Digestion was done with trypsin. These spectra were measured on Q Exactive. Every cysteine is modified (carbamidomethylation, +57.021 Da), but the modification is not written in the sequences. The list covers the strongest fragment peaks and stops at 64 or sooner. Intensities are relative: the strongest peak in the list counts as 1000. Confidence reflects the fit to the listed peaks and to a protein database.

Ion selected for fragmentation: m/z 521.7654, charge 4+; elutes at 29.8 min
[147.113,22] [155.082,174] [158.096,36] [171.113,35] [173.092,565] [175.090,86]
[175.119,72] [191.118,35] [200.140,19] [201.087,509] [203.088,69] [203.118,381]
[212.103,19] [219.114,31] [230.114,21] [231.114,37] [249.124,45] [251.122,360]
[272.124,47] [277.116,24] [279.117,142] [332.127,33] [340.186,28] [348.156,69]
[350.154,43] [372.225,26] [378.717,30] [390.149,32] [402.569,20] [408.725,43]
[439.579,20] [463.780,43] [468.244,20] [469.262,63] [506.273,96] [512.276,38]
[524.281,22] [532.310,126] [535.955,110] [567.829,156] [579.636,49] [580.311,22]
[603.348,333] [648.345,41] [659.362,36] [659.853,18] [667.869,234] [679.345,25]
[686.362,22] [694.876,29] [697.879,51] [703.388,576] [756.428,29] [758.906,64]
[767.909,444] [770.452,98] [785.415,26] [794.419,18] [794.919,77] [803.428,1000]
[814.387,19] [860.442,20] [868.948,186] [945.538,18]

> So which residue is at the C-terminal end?
Arginine, R.

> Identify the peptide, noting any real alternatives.
AEFMAEAEAAHRPASQVLR, 99%

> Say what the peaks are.
173.09 [a2]; 175.09 [MA-CO internal]; 175.12 [y1]; 201.09 [b2]; 203.09 [MA internal]; 249.12 [EF-CO internal]; 251.12 [FM-CO internal]; 272.12 [AEA internal]; 277.12 [EF internal]; 279.12 [FM internal]; 332.13 [MAE internal]; 348.16 [b3]; 350.15 [FMA internal]; 402.57 [y11^3]; 463.78 [y8^2]; 469.26 [y13^3]; 512.28 [y14^3]; 532.31 [y9^2]; 535.96 [y15^3]; 567.83 [y10^2]; 579.64 [y16^3]; 603.35 [y11^2]; 659.36 [y12-NH3^2]; 659.85 [y12-NH3^2 13C]; 667.87 [y12^2]; 694.88 [y13-NH3^2]; 703.39 [y13^2]; 758.91 [y14-H2O^2]; 767.91 [y14^2]; 770.45 [y7]; 794.42 [y15-H2O^2]; 794.92 [y15-NH3^2]; 803.43 [y15^2]; 860.44 [y16-NH3^2]; 868.95 [y16^2]

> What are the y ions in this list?
y1, y7, y8, y9, y10, y11, y12, y13, y14, y15 and y16.

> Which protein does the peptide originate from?
Antitoxin of toxin-antitoxin stability system (GPY51_20225, A0A6L9JP17), residues 17 to 35.